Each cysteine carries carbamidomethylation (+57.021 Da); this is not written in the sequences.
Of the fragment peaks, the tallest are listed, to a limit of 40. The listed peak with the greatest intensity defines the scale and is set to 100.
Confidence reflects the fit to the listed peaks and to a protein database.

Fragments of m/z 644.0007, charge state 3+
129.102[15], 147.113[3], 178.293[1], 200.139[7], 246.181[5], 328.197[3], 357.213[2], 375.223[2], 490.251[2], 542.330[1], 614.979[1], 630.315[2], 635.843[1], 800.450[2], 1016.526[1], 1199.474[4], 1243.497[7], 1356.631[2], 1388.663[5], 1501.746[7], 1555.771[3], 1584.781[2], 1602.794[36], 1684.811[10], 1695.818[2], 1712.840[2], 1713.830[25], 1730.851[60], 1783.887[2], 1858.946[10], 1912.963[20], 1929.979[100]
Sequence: AKQTLENERGELAN[Deamidated]EVK
Conf.: 0.98
Other candidates: none
Modifications: deamidation on N14
Molecular formula: C80H136N24O31
Calculated monoisotopic mass: 1928.9803 Da
Error: -0.0 ppm
Explained intensity: 88%
Cleavages seen: 11 of 16
Taxon: Mus musculus
Order not shown by the fragments: N7-E8, R9-A13
Marked peaks: 129.102 y1-H2O | 147.113 y1 | 200.139 b2 | 246.181 y2 | 328.197 b3 | 357.213 y3-H2O | 375.223 y3 | 490.251 y4 | 542.330 b5 | 630.315 y11²⁺ | 1016.526 y9 | 1388.663 y12 | 1501.746 y13 | 1555.771 b14 | 1584.781 y14-H2O | 1602.794 y14 | 1684.811 b15 | 1712.840 y15-H2O | 1713.830 y15-NH3 | 1730.851 y15 | 1783.887 b16 | 1858.946 y16 | 1929.979 prec

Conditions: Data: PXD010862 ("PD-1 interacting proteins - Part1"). The sample originates from Mus musculus. Experimental condition: material: CD4+ effector T cells; extract: Strep-Tactin affinity purification of PD-1 complexes. The protease here was trypsin. Mass spectrometer: Orbitrap Fusion Lumos. The software merged each recognised isotope cluster into one peak at charge 1.